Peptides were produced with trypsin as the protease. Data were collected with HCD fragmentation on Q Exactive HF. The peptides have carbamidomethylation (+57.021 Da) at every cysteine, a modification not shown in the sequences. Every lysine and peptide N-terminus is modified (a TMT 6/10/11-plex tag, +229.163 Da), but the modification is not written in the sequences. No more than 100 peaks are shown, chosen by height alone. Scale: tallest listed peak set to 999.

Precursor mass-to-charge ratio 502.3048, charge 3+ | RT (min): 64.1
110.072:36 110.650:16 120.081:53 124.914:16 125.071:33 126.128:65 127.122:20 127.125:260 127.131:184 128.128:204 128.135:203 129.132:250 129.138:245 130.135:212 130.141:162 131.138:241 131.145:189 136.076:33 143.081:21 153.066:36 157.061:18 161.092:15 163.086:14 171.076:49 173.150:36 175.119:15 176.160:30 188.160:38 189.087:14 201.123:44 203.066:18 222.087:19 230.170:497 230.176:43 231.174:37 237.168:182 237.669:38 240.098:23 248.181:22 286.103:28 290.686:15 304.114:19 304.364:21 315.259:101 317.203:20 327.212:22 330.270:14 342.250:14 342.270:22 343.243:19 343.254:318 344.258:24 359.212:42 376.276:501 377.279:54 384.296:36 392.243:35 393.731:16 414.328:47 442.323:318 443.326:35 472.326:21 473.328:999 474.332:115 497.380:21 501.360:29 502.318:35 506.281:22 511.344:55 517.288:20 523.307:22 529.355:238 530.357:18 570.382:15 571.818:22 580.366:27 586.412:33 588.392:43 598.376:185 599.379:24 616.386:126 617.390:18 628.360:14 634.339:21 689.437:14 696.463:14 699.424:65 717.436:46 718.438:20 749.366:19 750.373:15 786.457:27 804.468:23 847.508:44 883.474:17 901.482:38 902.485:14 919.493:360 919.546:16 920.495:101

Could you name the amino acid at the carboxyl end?
That is lysine (K).

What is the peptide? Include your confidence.
  LVSSTSDLPK (high)

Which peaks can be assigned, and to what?
reporter ion = 126.128, reporter ion = 127.122, reporter ion = 127.125, reporter ion = 127.131, reporter ion = 128.128, reporter ion = 128.135, reporter ion = 129.132, reporter ion = 129.138, reporter ion = 130.135, reporter ion = 130.141, reporter ion = 131.138, reporter ion = 131.145, int. ST-CO = 161.092, int. ST-H2O = 171.076, int. ST = 189.087, int. SD = 203.066, tag ion = 230.170, tag ion isotope = 231.174, y2++ = 237.168, y2++ isotope = 237.669, int. TSD-H2O = 286.103, int. TSD = 304.114, a1 = 315.259, b1 = 343.254, b1 isotope = 344.258, y1 = 376.276, y1 isotope = 377.279, a2 = 414.328, b2 = 442.323, b2 isotope = 443.326, y2 = 473.328, y2 isotope = 474.332, b3-H2O = 511.344, b3 = 529.355, b3 isotope = 530.357, y3 = 586.412, a4 = 588.392, b4-H2O = 598.376, b4-H2O isotope = 599.379, b4 = 616.386, b4 isotope = 617.390, a5 = 689.437, b5-H2O = 699.424, b5 = 717.436, b5 isotope = 718.438, b6-H2O = 786.457, b6 = 804.468, b7-H2O = 901.482, b7-H2O isotope = 902.485, b7 = 919.493, b7 isotope = 920.495

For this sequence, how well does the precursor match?
From the calculated m/z, 502.3044, an error of +0.8 ppm follows.

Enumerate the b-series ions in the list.
b1, b2, b3, b4, b5, b6 and b7.

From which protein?
Hydroxymethylglutaryl-CoA synthase, mitochondrial (HMGCS2, P54868), residues 438 to 447.

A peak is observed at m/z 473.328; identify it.
m/z 473.328 is assigned as y2, that is, the last 2 residues (PK), charge 1+.